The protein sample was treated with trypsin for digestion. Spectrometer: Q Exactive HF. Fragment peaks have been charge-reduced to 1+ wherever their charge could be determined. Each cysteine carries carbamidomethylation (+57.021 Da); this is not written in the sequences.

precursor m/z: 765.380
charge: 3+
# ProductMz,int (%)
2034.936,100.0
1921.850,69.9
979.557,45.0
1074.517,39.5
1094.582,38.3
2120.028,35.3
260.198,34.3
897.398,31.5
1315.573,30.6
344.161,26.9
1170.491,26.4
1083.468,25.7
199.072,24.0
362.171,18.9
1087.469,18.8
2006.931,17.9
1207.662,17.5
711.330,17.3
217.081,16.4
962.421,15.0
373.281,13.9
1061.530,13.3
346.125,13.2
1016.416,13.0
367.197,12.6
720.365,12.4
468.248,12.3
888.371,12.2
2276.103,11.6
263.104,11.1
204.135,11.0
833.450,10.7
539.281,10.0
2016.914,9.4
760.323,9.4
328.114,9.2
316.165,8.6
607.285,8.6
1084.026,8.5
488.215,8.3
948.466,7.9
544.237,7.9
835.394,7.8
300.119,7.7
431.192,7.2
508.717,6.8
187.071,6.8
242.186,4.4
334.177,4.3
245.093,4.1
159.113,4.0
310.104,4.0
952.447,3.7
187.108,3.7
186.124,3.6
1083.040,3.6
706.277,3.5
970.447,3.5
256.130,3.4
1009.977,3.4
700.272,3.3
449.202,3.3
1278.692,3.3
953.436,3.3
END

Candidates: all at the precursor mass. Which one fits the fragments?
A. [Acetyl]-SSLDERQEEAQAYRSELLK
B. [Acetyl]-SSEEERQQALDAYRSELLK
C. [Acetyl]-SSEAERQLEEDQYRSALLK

B, which is [Acetyl]-SSEEERQQALDAYRSELLK.

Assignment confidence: 0.99
What each peak is:
- 187.07: int. DA
- 199.07: b2-H2O
- 217.08: b2
- 242.19: y2-H2O
- 260.20: y2
- 328.11: b3-H2O
- 346.13: b3
- 373.28: y3
- 508.72: b8++
- 539.28: y9-NH3++
- 544.24: b9++
- 760.32: b6
- 888.37: b7
- 979.56: y8
- 1016.42: b8
- 1074.52: b18++
- 1083.04: y18++
- 1087.47: b9
- 1094.58: y9
- 1207.66: y10
- 1278.69: y11
- 1315.57: b11
- 1921.85: b16
- 2006.93: a17
- 2016.91: b17-H2O
- 2034.94: b17